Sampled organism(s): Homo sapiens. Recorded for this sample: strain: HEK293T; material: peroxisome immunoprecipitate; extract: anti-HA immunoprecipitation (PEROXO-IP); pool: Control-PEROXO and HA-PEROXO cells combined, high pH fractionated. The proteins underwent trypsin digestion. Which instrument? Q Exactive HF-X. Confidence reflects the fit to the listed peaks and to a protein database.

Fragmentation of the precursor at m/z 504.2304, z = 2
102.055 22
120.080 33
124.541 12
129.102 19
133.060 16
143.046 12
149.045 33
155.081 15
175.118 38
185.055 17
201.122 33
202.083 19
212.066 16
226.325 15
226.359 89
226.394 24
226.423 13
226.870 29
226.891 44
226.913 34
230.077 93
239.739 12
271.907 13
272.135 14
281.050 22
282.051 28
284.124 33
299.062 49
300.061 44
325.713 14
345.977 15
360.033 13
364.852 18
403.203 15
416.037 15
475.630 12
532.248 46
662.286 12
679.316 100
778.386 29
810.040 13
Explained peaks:
y1 +R: 175.12
y3 +NN: 403.20
y4 +E: 532.25
y5 +F: 679.32
y6 +V: 778.39
b2 +DN: 230.08
y2-NH3: 272.14
y5-NH3: 662.29
b2-H2O: 212.07
a2: 202.08
Imm-E: 102.06
Imm-F: 120.08
Candidate: DNVFENNR (confidence 0.99)
Chemical formula: C41H62N14O16; Calculated mass: 1006.4468 Da; Bonds covered: 5 of 7; Order taken from the database: D1-N2